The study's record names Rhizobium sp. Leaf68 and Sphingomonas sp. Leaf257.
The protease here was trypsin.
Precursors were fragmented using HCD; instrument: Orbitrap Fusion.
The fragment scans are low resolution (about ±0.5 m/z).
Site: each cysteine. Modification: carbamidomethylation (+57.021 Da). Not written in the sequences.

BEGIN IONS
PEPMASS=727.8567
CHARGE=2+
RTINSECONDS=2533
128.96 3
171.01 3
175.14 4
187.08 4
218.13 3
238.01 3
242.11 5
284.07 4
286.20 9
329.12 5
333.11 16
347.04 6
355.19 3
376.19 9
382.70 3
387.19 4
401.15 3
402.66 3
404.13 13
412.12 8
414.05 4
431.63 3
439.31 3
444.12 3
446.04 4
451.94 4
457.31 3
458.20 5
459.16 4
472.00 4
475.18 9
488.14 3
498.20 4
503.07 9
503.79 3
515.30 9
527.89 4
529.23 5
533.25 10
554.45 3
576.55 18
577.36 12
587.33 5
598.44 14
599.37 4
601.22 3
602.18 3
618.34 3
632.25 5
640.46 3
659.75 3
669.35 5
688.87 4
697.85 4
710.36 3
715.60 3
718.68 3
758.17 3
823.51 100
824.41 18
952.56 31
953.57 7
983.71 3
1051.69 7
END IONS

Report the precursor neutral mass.
1453.699 Da [(m/z − 1.00728) × 2].

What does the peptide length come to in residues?
Number of residues: 15.

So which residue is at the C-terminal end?
It is arginine (R).

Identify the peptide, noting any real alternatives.
GCDAVEPGAPALAAR
Probability correct: 99%
Not ruled out: n/a

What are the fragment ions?
175.14 = y1 | 218.13 = b2 | 333.11 = b3 | 376.19 = a4 | 404.13 = b4 | 475.18 = a5 | 503.07 = b5 | 598.44 = y6 | 599.37 = y6+i | 632.25 = b6 | 669.35 = y7 | 823.51 = y9 | 824.41 = y9+i | 952.56 = y10 | 953.57 = y10+i | 1051.69 = y11